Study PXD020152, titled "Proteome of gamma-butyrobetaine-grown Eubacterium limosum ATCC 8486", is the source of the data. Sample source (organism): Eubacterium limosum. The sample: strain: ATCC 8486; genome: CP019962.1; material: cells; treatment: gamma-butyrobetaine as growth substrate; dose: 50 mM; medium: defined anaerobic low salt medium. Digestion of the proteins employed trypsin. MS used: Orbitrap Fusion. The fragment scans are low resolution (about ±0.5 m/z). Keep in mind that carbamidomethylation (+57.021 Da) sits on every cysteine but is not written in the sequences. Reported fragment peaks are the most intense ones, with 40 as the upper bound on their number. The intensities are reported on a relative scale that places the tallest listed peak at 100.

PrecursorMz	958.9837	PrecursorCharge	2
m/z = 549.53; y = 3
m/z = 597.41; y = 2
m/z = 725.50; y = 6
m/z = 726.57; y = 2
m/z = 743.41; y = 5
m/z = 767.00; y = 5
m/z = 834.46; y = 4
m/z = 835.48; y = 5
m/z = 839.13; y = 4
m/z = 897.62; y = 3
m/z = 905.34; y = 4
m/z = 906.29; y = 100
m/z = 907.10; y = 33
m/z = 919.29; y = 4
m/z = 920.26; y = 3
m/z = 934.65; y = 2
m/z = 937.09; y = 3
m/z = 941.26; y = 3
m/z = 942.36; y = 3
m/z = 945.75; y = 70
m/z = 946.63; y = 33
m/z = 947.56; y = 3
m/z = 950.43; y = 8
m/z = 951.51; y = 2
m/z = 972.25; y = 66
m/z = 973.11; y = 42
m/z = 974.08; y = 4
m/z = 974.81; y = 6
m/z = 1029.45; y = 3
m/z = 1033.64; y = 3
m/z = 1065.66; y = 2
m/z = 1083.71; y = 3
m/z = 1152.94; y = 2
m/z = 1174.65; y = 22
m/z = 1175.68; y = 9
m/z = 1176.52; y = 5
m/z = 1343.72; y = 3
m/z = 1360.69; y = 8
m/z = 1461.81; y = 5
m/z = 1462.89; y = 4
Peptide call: IQTITGEPTAAWVGETDK (90%)
Molecular formula: C84H133N21O30
Matched intensity: 16%
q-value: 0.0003
From protein: Major capsid protein (B2M23_00015, A0AAC9QUS4)
Protein's organism: Eubacterium limosum
What each peak is: y11 (1174.65) | y11 isotope (1175.68) | y13 (1360.69) | b7-18 (725.50) | b7 (743.41) | y14 (1461.81) | y8 (905.34) | y7 (834.46) | y14 isotope (1462.89) | b11 (1083.71) | y13-17 (1343.72) | y5 (549.53) | b11-18 (1065.66) | b6-17 (597.41)